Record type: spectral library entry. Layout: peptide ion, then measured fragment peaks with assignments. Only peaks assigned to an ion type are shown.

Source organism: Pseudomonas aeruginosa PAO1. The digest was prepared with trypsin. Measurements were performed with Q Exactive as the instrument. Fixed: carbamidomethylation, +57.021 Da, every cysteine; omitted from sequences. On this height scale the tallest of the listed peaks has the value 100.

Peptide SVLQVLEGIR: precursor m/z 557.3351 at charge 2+
  159.112 | 63% [a2]
  175.118 | 42% [y1]
  187.107 | 50% [b2]
  242.150 | 51% [internal-LQ]
  345.225 | 24% [y3]
  587.349 | 56% [y5]
  686.420 | 100% [y6]
  814.479 | 45% [y7]
  927.562 | 51% [y8]
Estimated probability: 99%

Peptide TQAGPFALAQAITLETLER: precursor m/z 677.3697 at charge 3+
  157.134 | 11% [internal-AL-28]
  175.119 | 28% [y1]
  185.127 | 14% [internal-AL]
  200.103 | 15% [internal-QA]
  230.114 | 21% [b2]
  518.295 | 16% [y4]
  647.333 | 50% [y5]
  673.327 | 47% [b7]
  760.421 | 26% [y6]
  861.476 | 100% [y7]
  974.557 | 26% [y8]
  1045.592 | 43% [y9]
Estimated probability: 99%